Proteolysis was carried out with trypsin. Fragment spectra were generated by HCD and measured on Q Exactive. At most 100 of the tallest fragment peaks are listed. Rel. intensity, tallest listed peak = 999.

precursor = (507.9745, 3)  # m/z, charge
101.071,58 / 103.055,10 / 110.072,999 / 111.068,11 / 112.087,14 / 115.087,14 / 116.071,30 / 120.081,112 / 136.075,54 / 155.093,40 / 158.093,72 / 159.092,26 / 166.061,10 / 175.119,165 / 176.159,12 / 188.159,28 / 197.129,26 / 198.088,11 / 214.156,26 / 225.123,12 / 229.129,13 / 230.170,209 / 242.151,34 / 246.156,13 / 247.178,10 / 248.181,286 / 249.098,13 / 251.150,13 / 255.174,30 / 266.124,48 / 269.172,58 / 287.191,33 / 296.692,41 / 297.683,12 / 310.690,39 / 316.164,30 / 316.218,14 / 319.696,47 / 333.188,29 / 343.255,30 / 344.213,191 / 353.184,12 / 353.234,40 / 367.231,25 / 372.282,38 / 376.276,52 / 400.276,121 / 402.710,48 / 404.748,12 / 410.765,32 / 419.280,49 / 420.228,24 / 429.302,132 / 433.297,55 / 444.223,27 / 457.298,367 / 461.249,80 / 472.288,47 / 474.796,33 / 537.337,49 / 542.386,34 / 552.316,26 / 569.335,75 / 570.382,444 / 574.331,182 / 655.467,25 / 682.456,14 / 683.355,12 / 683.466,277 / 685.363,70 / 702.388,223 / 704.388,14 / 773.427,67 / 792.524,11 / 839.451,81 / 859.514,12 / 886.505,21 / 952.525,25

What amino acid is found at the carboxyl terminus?
Residue: arginine (R).

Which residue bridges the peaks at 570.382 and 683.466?
Gap: 113.084 | Match: leucine or isoleucine (L/I) | Residue mass: 113.084

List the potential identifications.
[TMT6plex]-NILLHQLQSAR
Conf.: near certain

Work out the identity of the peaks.
- 101.071: immonium Q
- 110.072: immonium H
- 112.087: immonium R-NH3
- 158.093: y1-NH3
- 175.119: y1
- 214.156: int QL-CO
- 229.129: y2-NH3
- 230.170: tag ion
- 242.151: int QL
- 246.156: y2
- 251.150: int LH
- 266.124: int HQ
- 316.164: y3-NH3
- 316.218: a1
- 333.188: y3
- 344.213: b1
- 410.765: b5 2+
- 420.228: y7 2+
- 429.302: a2
- 444.223: y4-NH3
- 457.298: b2
- 461.249: y4
- 474.796: b6 2+
- 542.386: a3
- 570.382: b3
- 574.331: y5
- 655.467: a4
- 683.466: b4
- 685.363: y6-NH3
- 702.388: y6
- 839.451: y7
- 952.525: y8

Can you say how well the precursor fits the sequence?
+1.8 ppm, based on a calculated m/z of 507.9736.

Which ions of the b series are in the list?
b1, b2, b3, b4, b5 and b6.